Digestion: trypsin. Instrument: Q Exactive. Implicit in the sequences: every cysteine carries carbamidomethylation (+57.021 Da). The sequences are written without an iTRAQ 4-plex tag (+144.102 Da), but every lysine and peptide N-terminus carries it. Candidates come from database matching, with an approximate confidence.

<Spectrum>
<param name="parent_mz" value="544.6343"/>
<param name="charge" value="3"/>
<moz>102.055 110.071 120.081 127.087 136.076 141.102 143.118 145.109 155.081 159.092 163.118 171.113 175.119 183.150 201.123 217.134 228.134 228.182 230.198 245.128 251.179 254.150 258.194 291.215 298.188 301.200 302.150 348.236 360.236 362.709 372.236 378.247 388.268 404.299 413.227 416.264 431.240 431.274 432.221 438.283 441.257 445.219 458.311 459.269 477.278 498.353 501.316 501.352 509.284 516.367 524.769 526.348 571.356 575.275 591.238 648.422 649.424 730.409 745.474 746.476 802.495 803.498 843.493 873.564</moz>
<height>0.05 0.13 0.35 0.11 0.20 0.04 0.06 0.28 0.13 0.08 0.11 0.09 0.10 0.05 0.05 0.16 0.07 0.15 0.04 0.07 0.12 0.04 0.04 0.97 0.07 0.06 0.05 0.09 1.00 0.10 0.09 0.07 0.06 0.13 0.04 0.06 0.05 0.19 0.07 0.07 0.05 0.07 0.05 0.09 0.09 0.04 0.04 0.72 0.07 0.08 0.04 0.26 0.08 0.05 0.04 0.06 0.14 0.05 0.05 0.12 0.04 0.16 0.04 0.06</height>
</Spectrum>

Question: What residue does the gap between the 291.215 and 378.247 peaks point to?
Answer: The observed gap, 87.032, agrees with the residue mass of serine (S), 87.032.

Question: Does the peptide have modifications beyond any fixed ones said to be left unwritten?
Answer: No.

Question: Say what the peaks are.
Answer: E immonium 102.055, F immonium 120.081, Y immonium 136.076, tag ion 145.109, a1 230.198, b1 258.194, y1 291.215, y2-H2O 360.236, y2 378.247, y3 509.284, b4 571.356

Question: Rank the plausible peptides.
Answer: LELAFEYLMSK - very likely

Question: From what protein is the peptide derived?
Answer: Sorting nexin-17 (Snx17, Q8BVL3), residues 346 to 356.

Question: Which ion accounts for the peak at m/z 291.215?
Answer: That peak, m/z 291.215, is y1: the last residue (K), charge 1+.